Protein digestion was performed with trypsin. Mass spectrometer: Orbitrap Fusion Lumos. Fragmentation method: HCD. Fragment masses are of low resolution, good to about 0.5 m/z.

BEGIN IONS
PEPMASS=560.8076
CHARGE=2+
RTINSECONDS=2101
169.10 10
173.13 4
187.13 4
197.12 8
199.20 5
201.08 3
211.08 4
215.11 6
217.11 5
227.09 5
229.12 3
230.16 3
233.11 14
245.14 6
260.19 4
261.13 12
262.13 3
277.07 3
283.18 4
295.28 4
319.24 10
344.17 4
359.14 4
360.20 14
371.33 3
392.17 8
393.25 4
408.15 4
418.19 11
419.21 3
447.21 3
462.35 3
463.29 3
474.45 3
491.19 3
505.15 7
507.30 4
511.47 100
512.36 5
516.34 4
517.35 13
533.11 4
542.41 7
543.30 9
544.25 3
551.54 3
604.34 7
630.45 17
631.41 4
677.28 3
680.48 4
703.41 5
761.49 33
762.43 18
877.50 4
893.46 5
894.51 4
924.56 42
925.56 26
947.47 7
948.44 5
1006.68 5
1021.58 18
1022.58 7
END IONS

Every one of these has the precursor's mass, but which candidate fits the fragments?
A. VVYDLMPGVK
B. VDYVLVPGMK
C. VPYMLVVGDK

Choose C, VPYMLVVGDK.

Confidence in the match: 0.99
Labelled peaks:
511.47,y9 2+
924.56,y8
761.49,y7
925.56,y8 isotope
1021.58,y9
762.43,y7 isotope
630.45,y6
360.20,b3
517.35,y5
418.19,y4
169.10,a2
319.24,y3
197.12,b2
604.34,b5
1022.58,y9 isotope
245.14,y2-NH3
703.41,b6
631.41,y6 isotope
491.19,b4
262.13,y2
419.21,y4 isotope